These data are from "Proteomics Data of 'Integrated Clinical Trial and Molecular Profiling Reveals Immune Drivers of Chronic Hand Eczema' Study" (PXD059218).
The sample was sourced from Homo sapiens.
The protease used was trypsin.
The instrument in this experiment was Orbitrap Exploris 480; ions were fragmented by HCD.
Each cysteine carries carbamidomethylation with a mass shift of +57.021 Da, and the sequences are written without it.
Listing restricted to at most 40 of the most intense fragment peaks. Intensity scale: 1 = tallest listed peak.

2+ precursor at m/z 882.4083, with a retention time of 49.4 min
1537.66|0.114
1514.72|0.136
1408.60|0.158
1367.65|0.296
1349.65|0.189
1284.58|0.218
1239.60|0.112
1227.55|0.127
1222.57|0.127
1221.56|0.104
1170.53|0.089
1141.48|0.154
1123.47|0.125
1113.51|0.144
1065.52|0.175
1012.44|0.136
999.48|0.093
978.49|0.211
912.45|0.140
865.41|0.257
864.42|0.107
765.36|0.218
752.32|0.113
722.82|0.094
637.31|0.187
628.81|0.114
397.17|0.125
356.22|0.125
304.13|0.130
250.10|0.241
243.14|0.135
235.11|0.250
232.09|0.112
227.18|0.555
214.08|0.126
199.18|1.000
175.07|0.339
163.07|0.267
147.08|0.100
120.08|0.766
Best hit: LLEGEDAHLSSSQFSSG
Probability correct: 0.99
Other candidates: none close
PTMs: none
Calculated mass: 1762.8010 Da
Error: +0.6 ppm
Matched intensity: 70%
Bond coverage: 9 of 16
Protein match: Keratin, type I cytoskeletal 14 (KRT14, P02533)
Protein positions: 418-434
Species: Homo sapiens
Observed mass: 1762.802 Da
Peak annotations:
1537.66|0.114 y15+
1514.72|0.136 b14+
1408.60|0.158 y14+
1367.65|0.296 b13+
1349.65|0.189 b13-H2O+
1284.58|0.218 n/a
1239.60|0.112 b12+
1227.55|0.127 n/a
1222.57|0.127 n/a
1221.56|0.104 b12-H2O+
1170.53|0.089 n/a
1141.48|0.154 n/a
1123.47|0.125 n/a
1113.51|0.144 n/a
1065.52|0.175 b10+
1012.44|0.136 n/a
999.48|0.093 n/a
978.49|0.211 b9+
912.45|0.140 n/a
865.41|0.257 b8+
864.42|0.107 n/a
765.36|0.218 n/a
752.32|0.113 n/a
722.82|0.094 n/a
637.31|0.187 n/a
628.81|0.114 n/a
397.17|0.125 y4+
356.22|0.125 b3+
304.13|0.130 n/a
250.10|0.241 y3+
243.14|0.135 int LE
235.11|0.250 int FS
232.09|0.112 y3-H2O+
227.18|0.555 b2+
214.08|0.126 n/a
199.18|1.000 a2+
175.07|0.339 int SS
163.07|0.267 y2+
147.08|0.100 int SS-CO
120.08|0.766 F immonium